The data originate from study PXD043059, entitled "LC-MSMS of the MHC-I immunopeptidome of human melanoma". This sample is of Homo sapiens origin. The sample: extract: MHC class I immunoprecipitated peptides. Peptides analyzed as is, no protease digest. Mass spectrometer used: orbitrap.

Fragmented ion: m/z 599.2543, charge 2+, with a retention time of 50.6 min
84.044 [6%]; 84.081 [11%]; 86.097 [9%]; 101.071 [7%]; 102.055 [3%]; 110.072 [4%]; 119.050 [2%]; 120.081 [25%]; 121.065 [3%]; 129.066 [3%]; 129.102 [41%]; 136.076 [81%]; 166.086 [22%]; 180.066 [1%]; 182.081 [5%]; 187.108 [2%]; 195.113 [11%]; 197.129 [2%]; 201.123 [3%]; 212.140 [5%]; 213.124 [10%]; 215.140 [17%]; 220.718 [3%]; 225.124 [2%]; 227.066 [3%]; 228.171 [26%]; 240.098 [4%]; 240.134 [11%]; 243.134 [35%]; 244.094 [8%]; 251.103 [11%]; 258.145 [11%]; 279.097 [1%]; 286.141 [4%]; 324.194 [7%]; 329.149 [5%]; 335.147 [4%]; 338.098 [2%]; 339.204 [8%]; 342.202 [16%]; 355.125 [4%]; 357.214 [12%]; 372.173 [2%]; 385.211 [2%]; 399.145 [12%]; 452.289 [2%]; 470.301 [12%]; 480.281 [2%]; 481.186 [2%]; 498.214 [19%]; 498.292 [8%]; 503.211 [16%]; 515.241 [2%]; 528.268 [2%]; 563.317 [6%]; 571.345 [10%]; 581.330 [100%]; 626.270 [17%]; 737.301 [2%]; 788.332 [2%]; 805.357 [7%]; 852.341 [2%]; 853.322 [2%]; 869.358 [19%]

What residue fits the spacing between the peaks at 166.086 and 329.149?
The step is 163.063; tyrosine (Y) has residue mass 163.063 and matches it.

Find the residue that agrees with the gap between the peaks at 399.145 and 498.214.
For a gap of 99.069, the match is valine (V), with residue mass 99.068.

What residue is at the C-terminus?
Phenylalanine (F).

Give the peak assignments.
166.086: y1, 329.149: y2, 399.145: b3, 498.214: b4, 626.270: b5, 869.358: b7, 335.147: b3-64, 481.186: b4-17, 737.301: b6-17, 805.357: b7-64, 84.044: Imm-Q-17, 101.071: Imm-Q, 110.072: Imm-H, 120.081: Imm-F, 136.076: Imm-Y

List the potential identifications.
NHM[+15.9949]VQQDYF, 99%

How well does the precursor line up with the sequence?
The m/z calculates to 599.2533, so the error is +1.7 ppm.

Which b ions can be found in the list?
b3, b4, b5 and b7.